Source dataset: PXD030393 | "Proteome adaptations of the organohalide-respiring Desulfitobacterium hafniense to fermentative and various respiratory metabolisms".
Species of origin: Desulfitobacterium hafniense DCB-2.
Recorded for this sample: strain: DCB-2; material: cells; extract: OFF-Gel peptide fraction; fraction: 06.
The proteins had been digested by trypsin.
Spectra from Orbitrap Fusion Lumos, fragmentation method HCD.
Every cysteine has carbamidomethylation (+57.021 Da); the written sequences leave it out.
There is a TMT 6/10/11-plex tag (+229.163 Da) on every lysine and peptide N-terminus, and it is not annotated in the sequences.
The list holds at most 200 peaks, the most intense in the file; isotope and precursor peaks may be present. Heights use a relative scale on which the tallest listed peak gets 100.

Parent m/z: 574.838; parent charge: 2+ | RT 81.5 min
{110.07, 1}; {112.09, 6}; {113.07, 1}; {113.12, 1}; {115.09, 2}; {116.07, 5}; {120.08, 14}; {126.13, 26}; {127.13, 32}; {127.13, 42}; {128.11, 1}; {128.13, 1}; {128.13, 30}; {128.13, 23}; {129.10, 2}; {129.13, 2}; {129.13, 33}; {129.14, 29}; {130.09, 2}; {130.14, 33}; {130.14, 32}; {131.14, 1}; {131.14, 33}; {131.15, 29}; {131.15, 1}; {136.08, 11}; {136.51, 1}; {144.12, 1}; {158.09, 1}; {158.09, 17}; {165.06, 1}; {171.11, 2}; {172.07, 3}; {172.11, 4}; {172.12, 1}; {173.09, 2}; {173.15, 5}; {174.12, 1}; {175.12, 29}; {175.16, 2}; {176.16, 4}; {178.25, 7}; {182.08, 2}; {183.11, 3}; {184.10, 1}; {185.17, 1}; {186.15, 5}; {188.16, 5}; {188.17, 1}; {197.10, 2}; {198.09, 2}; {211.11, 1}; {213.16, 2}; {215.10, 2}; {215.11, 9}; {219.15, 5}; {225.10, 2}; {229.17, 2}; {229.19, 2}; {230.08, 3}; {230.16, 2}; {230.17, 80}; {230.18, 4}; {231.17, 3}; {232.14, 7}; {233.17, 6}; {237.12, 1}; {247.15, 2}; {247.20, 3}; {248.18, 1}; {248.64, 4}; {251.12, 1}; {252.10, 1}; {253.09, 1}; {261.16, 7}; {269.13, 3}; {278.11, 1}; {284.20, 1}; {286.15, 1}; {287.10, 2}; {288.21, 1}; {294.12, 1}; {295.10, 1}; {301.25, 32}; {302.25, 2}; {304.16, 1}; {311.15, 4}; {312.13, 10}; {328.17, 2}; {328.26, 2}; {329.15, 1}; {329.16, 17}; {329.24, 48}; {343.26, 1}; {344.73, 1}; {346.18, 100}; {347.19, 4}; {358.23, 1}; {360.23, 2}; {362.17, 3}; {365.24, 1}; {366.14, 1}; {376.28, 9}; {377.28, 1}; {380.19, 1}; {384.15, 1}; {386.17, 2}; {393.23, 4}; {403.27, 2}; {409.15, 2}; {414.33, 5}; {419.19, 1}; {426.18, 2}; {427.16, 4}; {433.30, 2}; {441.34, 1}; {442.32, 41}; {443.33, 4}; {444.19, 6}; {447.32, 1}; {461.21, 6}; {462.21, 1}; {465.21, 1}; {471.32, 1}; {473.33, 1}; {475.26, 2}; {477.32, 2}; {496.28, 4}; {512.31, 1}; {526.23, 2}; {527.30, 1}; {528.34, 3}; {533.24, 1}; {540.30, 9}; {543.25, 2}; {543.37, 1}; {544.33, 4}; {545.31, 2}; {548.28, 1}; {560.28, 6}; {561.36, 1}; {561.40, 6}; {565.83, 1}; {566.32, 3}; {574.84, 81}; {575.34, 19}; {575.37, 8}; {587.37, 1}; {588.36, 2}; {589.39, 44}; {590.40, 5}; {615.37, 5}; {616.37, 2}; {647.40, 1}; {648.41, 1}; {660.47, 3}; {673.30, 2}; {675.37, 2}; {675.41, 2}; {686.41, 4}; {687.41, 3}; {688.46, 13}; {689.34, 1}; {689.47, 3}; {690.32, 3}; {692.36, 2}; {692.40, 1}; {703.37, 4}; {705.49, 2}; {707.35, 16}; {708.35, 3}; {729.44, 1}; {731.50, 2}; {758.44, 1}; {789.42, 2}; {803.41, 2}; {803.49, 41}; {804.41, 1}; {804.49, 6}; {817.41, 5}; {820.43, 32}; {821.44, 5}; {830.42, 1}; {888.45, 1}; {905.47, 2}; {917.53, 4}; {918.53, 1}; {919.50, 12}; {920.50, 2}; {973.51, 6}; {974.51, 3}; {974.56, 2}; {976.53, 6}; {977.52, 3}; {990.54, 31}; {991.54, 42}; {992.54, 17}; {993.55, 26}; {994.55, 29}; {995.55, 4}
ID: VIFVDNGR 0.99
Modified residues: only the fixed ones | Molecular formula: C49[13C]4H86N13[15N]O14 | Matched intensity: 71% | Bonds covered: 7 of 7 | Protein match: 4Fe-4S ferredoxin-type domain-containing protein (Dhaf_2910, B8FYL0) | Neutral mass: 1147.661 Da | Peptide ends: one end was not made by the enzyme
Fragment ions:
ion	m/z
imm R-NH3	112.09
imm F	120.08
reporter ion	126.13
reporter ion	127.13
reporter ion	127.13
reporter ion	128.13
reporter ion	128.13
reporter ion	128.13
reporter ion	129.13
reporter ion	129.13
reporter ion	129.14
reporter ion	130.14
reporter ion	130.14
reporter ion	131.14
reporter ion	131.14
reporter ion	131.15
reporter ion	131.15
y1-NH3	158.09
internal-NG	172.07
y1	175.12
internal-VD	215.10
y2-NH3	215.11
internal-FV-CO	219.15
internal-DN	230.08
whole tag	230.17
whole tag isotope	231.17
y2	232.14
internal-IF-CO	233.17
internal-FV	247.15
internal-IF	261.16
internal-DNG	287.10
a1	301.25
a1 isotope	302.25
y3-H2O	328.17
internal-VDN	329.15
y3-NH3	329.16
b1	329.24
y3	346.18
y3 isotope	347.19
internal-IFV	360.23
internal-FVD	362.17
internal-VDNG	386.17
a2	414.33
b2	442.32
b2 isotope	443.33
y4-NH3	444.19
y4	461.21
y4 isotope	462.21
internal-IFVD	475.26
y5-NH3	543.25
y5	560.28
a3	561.40
precursor-H2O²⁺	565.83
precursor-NH3²⁺	566.32
precursor²⁺	574.84
precursor²⁺ isotope	575.34
b3	589.39
b3 isotope	590.40
a4	660.47
b4	688.46
y6-H2O	689.34
b4 isotope	689.47
y6-NH3	690.32
y6	707.35
y6 isotope	708.35
y7-NH3	803.41
b5	803.49
y7-NH3 isotope	804.41
b5 isotope	804.49
y7	820.43
y7 isotope	821.44
b6	917.53
b6 isotope	918.53
b7	974.56